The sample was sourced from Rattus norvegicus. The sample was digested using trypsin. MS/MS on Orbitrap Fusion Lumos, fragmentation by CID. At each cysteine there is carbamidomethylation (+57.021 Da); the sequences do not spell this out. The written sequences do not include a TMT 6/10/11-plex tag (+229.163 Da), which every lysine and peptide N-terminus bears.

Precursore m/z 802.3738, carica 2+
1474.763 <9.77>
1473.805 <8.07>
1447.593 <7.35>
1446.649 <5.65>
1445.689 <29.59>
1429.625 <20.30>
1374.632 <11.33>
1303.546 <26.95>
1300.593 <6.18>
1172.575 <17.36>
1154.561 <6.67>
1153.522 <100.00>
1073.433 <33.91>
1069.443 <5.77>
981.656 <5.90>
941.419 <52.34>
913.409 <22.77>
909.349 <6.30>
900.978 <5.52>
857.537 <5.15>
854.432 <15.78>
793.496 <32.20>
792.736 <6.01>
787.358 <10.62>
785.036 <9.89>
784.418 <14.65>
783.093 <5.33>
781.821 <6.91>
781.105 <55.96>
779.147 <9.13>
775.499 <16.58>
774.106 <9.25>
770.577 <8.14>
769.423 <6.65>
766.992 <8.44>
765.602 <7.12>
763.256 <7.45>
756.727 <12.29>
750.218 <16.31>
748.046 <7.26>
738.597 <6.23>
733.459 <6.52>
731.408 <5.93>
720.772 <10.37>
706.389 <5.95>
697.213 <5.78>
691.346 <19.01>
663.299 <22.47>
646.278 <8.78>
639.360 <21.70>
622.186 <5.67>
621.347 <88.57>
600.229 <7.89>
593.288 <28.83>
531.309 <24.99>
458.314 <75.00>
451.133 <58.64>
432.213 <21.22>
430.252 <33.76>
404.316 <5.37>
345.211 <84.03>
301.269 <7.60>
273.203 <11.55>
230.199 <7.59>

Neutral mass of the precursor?
It is 1602.733 Da, since (m/z − 1.00728) × 2 gives that value.

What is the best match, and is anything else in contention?
AMVCYSPDFER (confidence 99%)

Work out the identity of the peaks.
y5+ (663.30); y7+ (913.41); y8+ (1073.43); y10+ (1303.55); b3+ (531.31); b4+ (691.35); b5+ (854.43); b6+ (941.42); b8+ (1153.52); b9+ (1300.59); b10+ (1429.63); y5-NH3+ (646.28)